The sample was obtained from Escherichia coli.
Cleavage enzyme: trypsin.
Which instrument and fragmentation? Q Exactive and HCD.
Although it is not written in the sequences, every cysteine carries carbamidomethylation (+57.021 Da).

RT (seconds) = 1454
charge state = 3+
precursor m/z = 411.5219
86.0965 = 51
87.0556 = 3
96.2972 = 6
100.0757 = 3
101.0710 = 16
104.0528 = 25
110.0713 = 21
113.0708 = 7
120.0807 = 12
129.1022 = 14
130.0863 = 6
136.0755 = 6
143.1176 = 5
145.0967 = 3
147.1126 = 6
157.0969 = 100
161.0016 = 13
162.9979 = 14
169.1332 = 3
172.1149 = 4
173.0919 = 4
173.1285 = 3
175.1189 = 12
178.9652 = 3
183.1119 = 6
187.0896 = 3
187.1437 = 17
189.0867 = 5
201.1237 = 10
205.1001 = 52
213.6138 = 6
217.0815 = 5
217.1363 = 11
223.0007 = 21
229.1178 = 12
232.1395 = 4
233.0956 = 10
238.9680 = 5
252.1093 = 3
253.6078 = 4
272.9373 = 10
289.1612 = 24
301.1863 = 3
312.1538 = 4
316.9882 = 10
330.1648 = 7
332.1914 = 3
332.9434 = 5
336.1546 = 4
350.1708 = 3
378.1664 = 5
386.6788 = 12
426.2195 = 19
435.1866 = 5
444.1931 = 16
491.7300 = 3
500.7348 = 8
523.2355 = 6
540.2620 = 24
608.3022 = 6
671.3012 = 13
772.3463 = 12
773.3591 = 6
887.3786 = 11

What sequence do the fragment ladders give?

The 3+ precursor ion, m/z 411.5219, has neutral mass 1231.544 Da.

y ladder from the C-terminus, baseline water + proton = 19.018:
y1 175.1189: +156.1011 = R
y2 232.1395: +57.0206 = G
y3 289.1612: +57.0217 = G
y4 426.2195: +137.0583 = H
y5 540.2620: +114.0425 = N
y6 671.3012: +131.0392 = M
y7 772.3463: +101.0451 = T
y8 887.3786: +115.0323 = D
Whole peptide (MH+) minus the last y ion: 345.17 = unidentified residues

Result: [345.17 Da]DTMNHGGR, incomplete where a mass is shown.

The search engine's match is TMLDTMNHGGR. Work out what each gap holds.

TML weighs 345.172, for the gap of 345.17.
The peptide's calculated mass is 1231.544 Da.

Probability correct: 0.99
Peak labels:
- y1, 175.1189
- y2, 232.1395
- y3, 289.1612
- y4, 426.2195
- y4(2+), 213.6138
- y5, 540.2620
- y6, 671.3012
- y6(2+), 336.1546
- y7, 772.3463
- y7(2+), 386.6788
- y8, 887.3786
- y8(2+), 444.1931
- y9(2+), 500.7348
- b2, 233.0956
- y5-NH3, 523.2355
- y7-NH3(2+), 378.1664
- y8-H2O(2+), 435.1866
- y9-H2O(2+), 491.7300
- a2, 205.1001
- internal-DT-CO, 189.0867
- internal-LD-CO, 201.1237
- internal-DT, 217.0815
- internal-LD, 229.1178
- internal-NH, 252.1093
- internal-LDT-H2O, 312.1538
- internal-LDT, 330.1648
- imm L/I, 86.0965
- imm N, 87.0556
- imm M, 104.0528
- imm H, 110.0713